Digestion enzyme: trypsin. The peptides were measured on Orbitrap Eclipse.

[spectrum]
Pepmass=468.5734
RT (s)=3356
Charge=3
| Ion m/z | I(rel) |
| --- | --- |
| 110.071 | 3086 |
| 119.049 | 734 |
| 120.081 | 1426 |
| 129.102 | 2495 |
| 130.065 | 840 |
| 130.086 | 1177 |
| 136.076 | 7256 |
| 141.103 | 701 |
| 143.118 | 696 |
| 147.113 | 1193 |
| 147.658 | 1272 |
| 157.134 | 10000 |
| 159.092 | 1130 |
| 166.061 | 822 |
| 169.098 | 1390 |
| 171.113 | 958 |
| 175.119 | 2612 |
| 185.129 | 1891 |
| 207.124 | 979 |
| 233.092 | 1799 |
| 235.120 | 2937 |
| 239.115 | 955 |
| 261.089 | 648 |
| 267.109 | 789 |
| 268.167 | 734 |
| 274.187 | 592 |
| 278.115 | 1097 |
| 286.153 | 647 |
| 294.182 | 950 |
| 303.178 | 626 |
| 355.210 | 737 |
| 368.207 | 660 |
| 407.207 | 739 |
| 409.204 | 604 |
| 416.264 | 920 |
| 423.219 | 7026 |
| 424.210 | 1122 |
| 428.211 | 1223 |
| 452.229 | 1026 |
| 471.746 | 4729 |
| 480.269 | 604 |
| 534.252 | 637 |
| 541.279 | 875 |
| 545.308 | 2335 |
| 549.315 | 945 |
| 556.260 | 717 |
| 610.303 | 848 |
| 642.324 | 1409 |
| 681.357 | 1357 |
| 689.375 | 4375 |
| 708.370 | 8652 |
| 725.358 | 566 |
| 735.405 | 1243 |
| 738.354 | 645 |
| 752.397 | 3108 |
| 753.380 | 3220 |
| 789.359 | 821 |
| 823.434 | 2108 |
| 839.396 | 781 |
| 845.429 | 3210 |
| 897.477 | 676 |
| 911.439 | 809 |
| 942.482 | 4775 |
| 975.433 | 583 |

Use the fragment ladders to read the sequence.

Charge 3+ and m/z 468.5734 put the neutral mass of the precursor at 1402.698 Da.

y ions in order from the C-terminus, measured from water plus a proton (19.018):
y1 175.119: +156.101 = R
y2 303.178: +128.059 = Q
y3 416.264: +113.086 = L/I
y4 545.308: +129.044 = E
y5 708.370: +163.062 = Y
y6 845.429: +137.059 = H
y7 942.482: +97.053 = P
From the last y ion to the intact peptide (MH+): 461.22 = a gap, not read here

Together the steps give [gap 461.22]PHYELQR, with each open stretch written as its mass. L stands for leucine or isoleucine, which have the same mass.

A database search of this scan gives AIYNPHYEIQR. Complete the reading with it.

Gap 461.22 -> AIYN (461.227)
Whole peptide: calculated 1402.699 Da, measured 1402.698.

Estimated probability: 99%
What each peak is:
175.12,y1
303.18,y2
416.26,y3
545.31,y4
708.37,y5
845.43,y6
423.22,y6 2+
942.48,y7
471.75,y7 2+
610.30,y9 2+
185.13,b2
286.15,y2-NH3
541.28,b5-H2O
157.13,a2
207.12,int(PH-CO)
235.12,int(PH)
278.12,int(YN)
110.07,immonium H
136.08,immonium Y